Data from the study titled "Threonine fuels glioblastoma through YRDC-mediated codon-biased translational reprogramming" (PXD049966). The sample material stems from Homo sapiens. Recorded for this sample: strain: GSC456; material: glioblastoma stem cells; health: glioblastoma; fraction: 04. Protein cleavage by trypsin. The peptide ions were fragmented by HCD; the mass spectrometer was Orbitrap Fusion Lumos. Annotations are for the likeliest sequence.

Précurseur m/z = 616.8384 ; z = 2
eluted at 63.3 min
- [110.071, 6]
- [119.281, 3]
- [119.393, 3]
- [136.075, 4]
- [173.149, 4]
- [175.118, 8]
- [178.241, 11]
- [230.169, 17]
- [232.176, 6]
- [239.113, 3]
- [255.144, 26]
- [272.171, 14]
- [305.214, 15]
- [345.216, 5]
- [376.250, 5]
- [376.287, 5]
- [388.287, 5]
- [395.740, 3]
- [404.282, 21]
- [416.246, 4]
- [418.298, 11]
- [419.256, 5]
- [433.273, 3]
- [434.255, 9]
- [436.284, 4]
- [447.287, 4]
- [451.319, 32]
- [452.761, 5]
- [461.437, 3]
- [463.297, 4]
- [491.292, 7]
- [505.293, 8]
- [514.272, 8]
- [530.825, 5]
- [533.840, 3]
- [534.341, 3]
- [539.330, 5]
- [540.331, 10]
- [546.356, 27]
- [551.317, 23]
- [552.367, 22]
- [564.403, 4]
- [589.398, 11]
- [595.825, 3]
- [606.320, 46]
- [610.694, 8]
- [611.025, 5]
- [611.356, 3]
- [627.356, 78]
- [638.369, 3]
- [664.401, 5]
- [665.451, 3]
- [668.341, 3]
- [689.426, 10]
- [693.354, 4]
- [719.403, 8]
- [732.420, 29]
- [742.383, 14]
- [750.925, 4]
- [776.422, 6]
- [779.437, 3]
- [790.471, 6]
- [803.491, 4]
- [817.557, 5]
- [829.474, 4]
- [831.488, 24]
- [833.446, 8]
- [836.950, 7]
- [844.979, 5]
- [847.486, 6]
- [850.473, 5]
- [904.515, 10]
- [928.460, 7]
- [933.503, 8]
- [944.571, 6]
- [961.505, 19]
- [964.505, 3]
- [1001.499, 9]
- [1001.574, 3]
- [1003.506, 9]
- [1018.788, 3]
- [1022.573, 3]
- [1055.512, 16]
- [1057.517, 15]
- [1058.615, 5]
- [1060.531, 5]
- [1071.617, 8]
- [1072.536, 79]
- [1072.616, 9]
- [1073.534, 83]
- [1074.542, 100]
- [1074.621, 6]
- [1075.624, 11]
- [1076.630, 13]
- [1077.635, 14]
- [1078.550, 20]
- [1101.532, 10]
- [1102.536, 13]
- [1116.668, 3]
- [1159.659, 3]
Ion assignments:
| m/z | ion |
|---|---|
| 175.118 | y1 +R |
| 272.171 | y2 +P |
| 514.272 | y5 +GGQ |
| 627.356 | y6 +I |
| 742.383 | y7 +D |
| 491.292 | b1 +[TMTpro]-W |
| 606.320 | b2 +D |
| 719.403 | b3 +I |
| 776.422 | b4 +G |
| 833.446 | b5 +G |
| 961.505 | b6 +Q |
| 255.144 | y2-NH3 |
| 463.297 | a1 |
| 933.503 | a6 |
| 305.214 | whole tag |
Peptide call: [TMTpro]-WDIGGQPR (99%)
Chemical formula: C49[13C]7H86N14[15N]2O15
Matched intensity: 23%
Bond coverage: 7 of 7
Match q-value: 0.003
Measured neutral mass: 1231.662 Da
Cleavage: one end was not made by the enzyme
Order not shown by the fragments: none